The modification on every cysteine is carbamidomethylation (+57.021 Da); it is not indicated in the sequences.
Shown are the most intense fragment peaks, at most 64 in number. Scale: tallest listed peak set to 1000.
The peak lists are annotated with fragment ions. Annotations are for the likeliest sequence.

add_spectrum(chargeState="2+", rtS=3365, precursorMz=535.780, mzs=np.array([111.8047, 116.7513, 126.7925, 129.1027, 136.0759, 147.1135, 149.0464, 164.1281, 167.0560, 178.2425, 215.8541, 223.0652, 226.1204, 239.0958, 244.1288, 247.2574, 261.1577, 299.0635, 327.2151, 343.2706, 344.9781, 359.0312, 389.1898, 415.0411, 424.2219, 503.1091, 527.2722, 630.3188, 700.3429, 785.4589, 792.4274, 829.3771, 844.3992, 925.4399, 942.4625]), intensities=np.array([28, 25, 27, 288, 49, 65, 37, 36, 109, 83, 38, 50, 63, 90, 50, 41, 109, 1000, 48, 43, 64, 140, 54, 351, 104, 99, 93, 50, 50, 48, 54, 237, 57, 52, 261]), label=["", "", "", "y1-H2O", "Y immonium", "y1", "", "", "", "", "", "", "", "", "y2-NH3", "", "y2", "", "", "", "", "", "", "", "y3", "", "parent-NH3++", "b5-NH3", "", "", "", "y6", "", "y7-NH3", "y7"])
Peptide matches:
  KLEEFYNK 99%
Calculated monoisotopic mass: 1069.5444 Da
Bonds covered: 5 of 7
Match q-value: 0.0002
Protein: Glutathione S-transferase 4 (gst-4, Q21355)
Protein positions: 181-188
Observed mass: 1069.545 Da

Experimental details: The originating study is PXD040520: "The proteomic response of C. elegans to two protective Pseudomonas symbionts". The biological material was derived from Caenorhabditis elegans. Recorded for this sample: material: whole body; genotype: wild type; treatment: Pseudomonas lurida MYb11; time: 12 h post L4 (young adult); medium: peptone-free medium plates. The sample was digested using trypsin. The peptide ions were fragmented by HCD; the mass spectrometer was Orbitrap Fusion Lumos.